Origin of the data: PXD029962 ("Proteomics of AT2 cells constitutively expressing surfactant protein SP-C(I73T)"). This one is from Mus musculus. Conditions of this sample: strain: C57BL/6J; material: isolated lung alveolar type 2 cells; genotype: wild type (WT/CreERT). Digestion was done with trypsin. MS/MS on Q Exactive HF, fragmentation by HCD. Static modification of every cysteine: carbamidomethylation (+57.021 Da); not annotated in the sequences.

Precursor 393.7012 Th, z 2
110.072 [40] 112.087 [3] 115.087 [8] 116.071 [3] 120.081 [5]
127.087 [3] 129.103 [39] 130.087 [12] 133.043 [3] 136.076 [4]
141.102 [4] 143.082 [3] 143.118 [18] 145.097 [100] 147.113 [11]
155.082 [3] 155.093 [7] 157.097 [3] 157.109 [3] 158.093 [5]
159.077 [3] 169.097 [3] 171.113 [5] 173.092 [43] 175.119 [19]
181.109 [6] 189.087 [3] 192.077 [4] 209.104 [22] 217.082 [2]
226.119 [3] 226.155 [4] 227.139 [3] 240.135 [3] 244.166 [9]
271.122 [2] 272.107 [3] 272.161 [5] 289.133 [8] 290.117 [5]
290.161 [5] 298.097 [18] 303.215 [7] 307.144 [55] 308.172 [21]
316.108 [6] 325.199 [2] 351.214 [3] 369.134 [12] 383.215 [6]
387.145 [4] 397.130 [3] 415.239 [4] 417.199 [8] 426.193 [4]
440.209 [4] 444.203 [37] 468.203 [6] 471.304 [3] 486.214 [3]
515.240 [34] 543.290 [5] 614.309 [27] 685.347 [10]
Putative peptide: TAVAHCK
P(correct): 0.99
Chemical formula: C32H55N11O10S; Theoretical neutral mass: 785.3854 Da; Backbone bonds with an ion: 6 of 6; Protein match: Small ribosomal subunit protein uS9 (Rps16, P14131); Residues: 20-26; Protein's organism: Mus musculus; Precursor neutral mass: 785.388 Da; Peptide ends: one end was not made by the enzyme
Fragment ions:
110.072,imm(H)
129.103,y1-H2O
130.087,y1-NH3
133.043,imm(C(cam))
143.118,AV-CO internal
145.097,a2
147.113,y1
155.082,b2-H2O
171.113,AV internal
173.092,b2
181.109,AH-CO internal
209.104,AH internal
244.166,a3
272.161,b3
289.133,y2-H2O
290.117,y2-NH3
298.097,HC internal
307.144,y2
308.172,VAH internal
369.134,AHC internal
426.193,y3-H2O
444.203,y3
468.203,VAHC internal
515.240,y4
614.309,y5
685.347,y6